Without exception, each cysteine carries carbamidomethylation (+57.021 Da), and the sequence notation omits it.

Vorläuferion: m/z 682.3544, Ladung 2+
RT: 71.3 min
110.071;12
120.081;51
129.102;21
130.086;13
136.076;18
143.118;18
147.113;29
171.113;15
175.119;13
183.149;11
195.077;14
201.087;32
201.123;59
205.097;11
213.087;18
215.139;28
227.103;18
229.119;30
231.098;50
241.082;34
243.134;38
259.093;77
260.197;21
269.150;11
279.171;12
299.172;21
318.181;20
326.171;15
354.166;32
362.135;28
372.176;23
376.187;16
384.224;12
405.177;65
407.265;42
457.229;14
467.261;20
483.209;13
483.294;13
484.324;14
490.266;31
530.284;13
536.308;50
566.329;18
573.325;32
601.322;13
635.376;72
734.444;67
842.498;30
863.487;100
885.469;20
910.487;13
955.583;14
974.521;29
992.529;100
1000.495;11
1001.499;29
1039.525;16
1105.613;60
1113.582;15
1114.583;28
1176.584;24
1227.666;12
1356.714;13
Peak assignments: 147.113 = y1, 260.197 = y2, 407.265 = y3, 536.308 = y4, 635.376 = y5, 734.444 = y6, 863.487 = y7, 992.529 = y8, 1105.613 = y9, 259.093 = b2, 372.176 = b3, 129.102 = y1-H2O, 130.086 = y1-NH3, 974.521 = y8-H2O, 241.082 = b2-H2O, 354.166 = b3-H2O, 483.209 = b4-H2O, 231.098 = a2, 201.123 = int(EV-CO), 215.139 = int(EL-CO), 229.119 = int(EV), 243.134 = int(EL), 376.187 = int(VEF), 457.229 = int(EEVV), 120.081 = imm. F
First choice: EELEEVVEFLK (almost certain, 99%)
Elemental formula: C62H98N12O22; Mass error: +1.7 ppm; Explained intensity: 59%; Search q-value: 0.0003; Order not fixed by the main ion series: none
Likely interfering peptide: GATPEMVEILDGNLAHFAR/3 at m/z 681.01, with 175.119 = y1, 530.284 = y4, 601.322 = y5, 885.469 = y8, 1000.495 = y9, 1113.582 = y10

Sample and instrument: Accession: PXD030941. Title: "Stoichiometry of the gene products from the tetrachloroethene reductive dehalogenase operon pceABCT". Cleavage enzyme: trypsin. MS instrument: Orbitrap Exploris 480.